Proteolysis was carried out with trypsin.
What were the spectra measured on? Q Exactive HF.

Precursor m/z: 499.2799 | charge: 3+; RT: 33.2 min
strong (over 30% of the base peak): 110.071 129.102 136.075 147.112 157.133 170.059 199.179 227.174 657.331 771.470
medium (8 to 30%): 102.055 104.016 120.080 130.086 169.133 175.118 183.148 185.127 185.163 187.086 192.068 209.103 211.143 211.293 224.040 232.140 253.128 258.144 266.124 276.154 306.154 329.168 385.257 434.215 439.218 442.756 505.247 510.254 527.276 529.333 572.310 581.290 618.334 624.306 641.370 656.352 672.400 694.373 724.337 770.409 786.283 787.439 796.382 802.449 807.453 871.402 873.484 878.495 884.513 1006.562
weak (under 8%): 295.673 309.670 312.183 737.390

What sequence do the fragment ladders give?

Taking the precursor at m/z 499.2799 with its charge of 3+, we get a neutral mass of 1494.818 Da.

y series, read from the C-terminus, beginning at water plus a proton (19.018):
y1 147.112: +128.094 = K
y2 276.154: +129.042 = E
y3 439.218: +163.064 = Y
y4 510.254: +71.036 = A
y5 581.290: +71.036 = A
y6 694.373: +113.083 = L/I
y7 807.453: +113.080 = L/I
y8 878.495: +71.042 = A
y9 1006.562: +128.067 = Q
Spacing between the final y ion and MH+: 489.26 = an unread stretch

In the b series, reading runs from the N-terminus and begins at a proton (1.007):
b2 185.127: +184.120 = possibly A + L/I (order not shown)
b 618.334: +433.207 = an unread stretch
b 802.449: +184.115 = possibly A + L/I (order not shown)

Between the cleavages of b 185.127 and y 1006.562, by the precursor mass: 305.14 = an unread stretch

Partial sequence: <gap 184.120><gap 305.14>QALLAAYEK. Leu and Ile weigh the same, so both are written L.

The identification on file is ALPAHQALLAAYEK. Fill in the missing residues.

AL accounts for the 184.120 gap (calc. 184.121).
PAH accounts for the 305.14 gap (calc. 305.149).
Total: 1494.819 Da calculated, 1494.818 Da from the precursor.

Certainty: almost certain, 99%
Explained peaks: 102.055: E immonium, 110.071: H immonium, 129.102: y1-H2O, 130.086: y1-NH3, 136.075: Y immonium, 147.112: y1, 157.133: a2, 185.127: b2, 258.144: y2-H2O, 276.154: y2, 306.154: int(PAH), 309.670: b6²⁺, 434.215: int(PAHQ), 439.218: y3, 505.247: int(PAHQA), 510.254: y4, 572.310: y10²⁺, 581.290: y5, 618.334: b6, 656.352: y12²⁺, 694.373: y6, 802.449: b8, 807.453: y7, 878.495: y8, 1006.562: y9